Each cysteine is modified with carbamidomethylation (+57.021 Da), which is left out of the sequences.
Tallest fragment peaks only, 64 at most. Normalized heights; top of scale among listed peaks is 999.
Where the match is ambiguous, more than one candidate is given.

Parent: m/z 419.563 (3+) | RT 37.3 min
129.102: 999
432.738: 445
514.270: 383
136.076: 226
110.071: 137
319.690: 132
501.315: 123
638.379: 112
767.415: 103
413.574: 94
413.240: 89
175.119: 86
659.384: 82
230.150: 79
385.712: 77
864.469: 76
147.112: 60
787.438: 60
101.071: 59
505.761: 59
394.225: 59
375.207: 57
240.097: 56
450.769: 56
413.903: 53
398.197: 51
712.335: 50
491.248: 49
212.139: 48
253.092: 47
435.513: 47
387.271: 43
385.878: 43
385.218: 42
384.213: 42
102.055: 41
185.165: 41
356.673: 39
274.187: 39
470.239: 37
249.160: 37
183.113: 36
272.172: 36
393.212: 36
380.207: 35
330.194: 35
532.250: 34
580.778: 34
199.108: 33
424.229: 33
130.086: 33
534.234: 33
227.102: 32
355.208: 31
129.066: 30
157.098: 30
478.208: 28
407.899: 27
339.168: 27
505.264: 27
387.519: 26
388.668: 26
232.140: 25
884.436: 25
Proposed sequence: TKYPEHNLVR
Assignment confidence: 0.99
Lower-ranked matches: none in contention
PTMs: none
Elemental formula: C56H89N17O16
Monoisotopic mass: 1255.6673 Da
Intensity explained: 48%
Residues whose order the peaks leave open: none
Ions assigned: 102.055 is imm. E, 110.071 is imm. H, 136.076 is imm. Y, 175.119 is y1, 199.108 is int. PE-CO, 212.139 is b2-H2O, 227.102 is int. PE, 230.150 is b2, 274.187 is y2, 319.690 is y5 2+, 375.207 is b3-H2O, 384.213 is y6 2+, 385.878 is y9 3+, 387.271 is y3, 393.212 is b3, 424.229 is y7-NH3 2+, 432.738 is y7 2+, 478.208 is int. PEHN, 501.315 is y4, 505.264 is y8-H2O 2+, 505.761 is y8-NH3 2+, 514.270 is y8 2+, 638.379 is y5, 767.415 is y6, 864.469 is y7

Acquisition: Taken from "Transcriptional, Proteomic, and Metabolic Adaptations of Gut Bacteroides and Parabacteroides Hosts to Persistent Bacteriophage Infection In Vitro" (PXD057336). enzyme=trypsin. Precursors were fragmented using HCD; instrument: Orbitrap Exploris 480.